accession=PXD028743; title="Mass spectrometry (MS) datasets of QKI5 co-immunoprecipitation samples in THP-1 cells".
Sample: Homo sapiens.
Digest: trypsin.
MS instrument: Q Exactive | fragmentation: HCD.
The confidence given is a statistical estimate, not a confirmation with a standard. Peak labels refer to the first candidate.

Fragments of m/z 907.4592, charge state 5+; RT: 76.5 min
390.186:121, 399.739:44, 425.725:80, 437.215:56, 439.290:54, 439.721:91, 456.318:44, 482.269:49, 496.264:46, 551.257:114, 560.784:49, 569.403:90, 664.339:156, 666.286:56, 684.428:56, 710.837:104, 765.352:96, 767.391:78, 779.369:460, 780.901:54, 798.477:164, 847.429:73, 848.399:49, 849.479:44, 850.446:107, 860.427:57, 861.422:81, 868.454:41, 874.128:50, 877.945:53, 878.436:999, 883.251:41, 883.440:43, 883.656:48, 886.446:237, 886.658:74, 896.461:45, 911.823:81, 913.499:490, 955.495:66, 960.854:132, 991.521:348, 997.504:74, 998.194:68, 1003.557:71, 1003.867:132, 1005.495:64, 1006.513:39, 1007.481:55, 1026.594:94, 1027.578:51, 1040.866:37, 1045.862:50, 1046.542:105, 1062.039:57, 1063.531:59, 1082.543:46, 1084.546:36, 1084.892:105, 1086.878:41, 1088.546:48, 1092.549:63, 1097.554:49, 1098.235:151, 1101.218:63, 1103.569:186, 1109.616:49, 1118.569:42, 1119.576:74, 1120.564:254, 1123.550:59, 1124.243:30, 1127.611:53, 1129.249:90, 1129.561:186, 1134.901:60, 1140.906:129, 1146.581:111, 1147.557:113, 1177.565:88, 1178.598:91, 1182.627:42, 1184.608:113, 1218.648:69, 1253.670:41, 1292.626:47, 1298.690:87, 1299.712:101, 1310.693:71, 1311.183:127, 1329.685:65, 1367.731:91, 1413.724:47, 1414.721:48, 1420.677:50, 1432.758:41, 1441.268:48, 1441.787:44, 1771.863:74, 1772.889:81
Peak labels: none
Leading candidate: none found